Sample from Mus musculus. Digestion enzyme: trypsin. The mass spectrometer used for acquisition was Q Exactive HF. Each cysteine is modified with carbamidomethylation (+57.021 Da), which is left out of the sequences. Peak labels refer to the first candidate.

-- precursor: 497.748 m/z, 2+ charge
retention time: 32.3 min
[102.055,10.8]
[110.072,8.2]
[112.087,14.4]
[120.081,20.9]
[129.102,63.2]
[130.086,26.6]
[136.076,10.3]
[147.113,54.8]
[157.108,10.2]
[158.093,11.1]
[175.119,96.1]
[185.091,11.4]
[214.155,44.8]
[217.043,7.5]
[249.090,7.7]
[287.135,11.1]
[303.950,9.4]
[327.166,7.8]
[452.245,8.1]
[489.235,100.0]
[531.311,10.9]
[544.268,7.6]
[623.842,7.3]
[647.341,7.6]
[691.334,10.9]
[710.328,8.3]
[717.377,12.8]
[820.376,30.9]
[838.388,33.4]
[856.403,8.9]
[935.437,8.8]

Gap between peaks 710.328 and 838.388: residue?
gap=128.060; residue=glutamine (Q); residue mass=128.059

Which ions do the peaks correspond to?
y1 (175.119); y5 (710.328); y6 (838.388); b4 (544.268); b5 (691.334); b6 (820.376); y1-H2O (157.108); y1-NH3 (158.093); y2-NH3 (287.135); p-NH3++ (489.235); E immonium (102.055); R-NH3 immonium (112.087); F immonium (120.081)

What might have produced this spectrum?
RQVCFER
Estimated confidence: 0.98

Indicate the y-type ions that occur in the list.
y1, y5 and y6.

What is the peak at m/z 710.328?
m/z 710.328 is assigned as y5, that is, the last 5 residues (VCFER), charge 1+.

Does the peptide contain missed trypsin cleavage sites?
The peptide has 1, after R1.